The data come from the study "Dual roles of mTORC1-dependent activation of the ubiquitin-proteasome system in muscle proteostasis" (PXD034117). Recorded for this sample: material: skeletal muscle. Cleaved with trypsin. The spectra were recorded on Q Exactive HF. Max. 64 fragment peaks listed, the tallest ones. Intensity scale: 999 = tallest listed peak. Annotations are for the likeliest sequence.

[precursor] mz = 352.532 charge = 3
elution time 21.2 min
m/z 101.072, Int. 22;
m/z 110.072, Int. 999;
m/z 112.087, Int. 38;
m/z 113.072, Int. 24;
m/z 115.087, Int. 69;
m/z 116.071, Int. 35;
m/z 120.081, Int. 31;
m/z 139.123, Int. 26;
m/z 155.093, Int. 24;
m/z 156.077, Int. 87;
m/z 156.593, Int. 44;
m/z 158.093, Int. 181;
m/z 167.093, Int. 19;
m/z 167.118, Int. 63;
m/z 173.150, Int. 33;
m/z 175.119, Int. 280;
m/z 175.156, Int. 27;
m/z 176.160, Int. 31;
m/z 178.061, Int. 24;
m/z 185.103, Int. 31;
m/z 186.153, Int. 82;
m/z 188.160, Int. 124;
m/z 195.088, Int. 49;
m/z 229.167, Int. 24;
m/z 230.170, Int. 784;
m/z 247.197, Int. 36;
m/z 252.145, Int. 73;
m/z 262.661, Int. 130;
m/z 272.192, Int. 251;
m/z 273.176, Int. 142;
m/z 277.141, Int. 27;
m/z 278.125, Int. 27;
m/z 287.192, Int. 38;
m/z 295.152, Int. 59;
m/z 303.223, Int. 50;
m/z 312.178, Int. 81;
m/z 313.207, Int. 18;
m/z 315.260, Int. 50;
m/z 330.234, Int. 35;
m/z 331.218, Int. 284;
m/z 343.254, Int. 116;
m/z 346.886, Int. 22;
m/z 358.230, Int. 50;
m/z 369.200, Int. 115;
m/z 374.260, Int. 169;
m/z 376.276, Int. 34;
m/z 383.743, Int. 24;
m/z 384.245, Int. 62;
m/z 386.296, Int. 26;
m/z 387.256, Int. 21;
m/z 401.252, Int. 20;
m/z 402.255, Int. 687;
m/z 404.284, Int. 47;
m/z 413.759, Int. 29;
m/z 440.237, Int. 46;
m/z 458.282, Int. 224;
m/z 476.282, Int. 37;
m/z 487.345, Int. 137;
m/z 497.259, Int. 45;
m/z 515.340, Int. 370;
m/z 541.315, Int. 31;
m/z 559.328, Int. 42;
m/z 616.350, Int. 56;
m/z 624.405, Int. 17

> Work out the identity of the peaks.
* 175.119 = y_1
* 312.178 = y_2
* 156.593 = y_2^2
* 369.200 = y_3
* 185.103 = y_3^2
* 440.237 = y_4
* 497.259 = y_5
* 343.254 = b_1
* 458.282 = b_2
* 559.328 = b_3
* 616.350 = b_4
* 158.093 = y_1-17
* 295.152 = y_2-17
* 541.315 = b_3-18
* 315.260 = a_1
* 110.072 = Imm-H
* 112.087 = Imm-R-17
* 230.170 = whole tag

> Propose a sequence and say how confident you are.
- [TMT6plex]-LDTGAGHR - high